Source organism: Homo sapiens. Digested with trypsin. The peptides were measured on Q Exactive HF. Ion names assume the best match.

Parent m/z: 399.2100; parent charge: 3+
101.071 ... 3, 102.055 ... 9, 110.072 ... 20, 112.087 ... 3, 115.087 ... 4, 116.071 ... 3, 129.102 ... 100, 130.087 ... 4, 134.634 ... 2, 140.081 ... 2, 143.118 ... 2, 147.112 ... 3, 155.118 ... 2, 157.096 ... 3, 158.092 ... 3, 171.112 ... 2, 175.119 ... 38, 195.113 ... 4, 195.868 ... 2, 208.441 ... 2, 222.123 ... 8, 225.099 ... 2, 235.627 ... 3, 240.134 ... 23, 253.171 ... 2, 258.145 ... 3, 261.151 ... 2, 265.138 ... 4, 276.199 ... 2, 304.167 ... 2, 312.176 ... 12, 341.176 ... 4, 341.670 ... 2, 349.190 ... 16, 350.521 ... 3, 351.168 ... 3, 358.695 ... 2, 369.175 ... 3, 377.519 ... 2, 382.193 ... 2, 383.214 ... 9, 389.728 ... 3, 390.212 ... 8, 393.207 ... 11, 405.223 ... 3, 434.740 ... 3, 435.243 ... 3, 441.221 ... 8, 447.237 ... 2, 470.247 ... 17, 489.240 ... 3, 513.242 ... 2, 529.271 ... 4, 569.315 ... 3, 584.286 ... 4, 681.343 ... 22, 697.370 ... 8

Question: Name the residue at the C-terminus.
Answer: Arginine [R].

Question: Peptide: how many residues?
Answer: Its length is 10 residues.

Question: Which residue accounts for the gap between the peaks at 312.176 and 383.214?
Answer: Measured gap 71.038 versus residue mass 71.037: a match to alanine (A).

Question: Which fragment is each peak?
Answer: 175.119 (y1 +R), 312.176 (y2 +H), 383.214 (y3 +A), 470.247 (y4 +S), 235.627 (y4^2), 584.286 (y5 +N), 681.343 (y6 +P), 341.176 (y6^2), 405.223 (y7^2 +K), 258.145 (b2 +EK), 158.092 (y1-NH3), 240.134 (b2-H2O), 369.175 (b3-H2O), 102.055 (a1), 393.207 (precursor-H2O^3), 110.072 (H immonium), 112.087 (R-NH3 immonium)

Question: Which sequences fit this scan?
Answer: EKEKPNSAHR 99%

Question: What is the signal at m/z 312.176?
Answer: The signal at m/z 312.176 is annotated y2: the last 2 residues (HR), charge 1+.

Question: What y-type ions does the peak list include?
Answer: y1, y2, y3, y4, y5, y6 and y7.

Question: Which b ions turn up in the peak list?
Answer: b2.

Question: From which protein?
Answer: Protein diaphanous homolog 1 (DIAPH1, O60610), residues 60 to 69.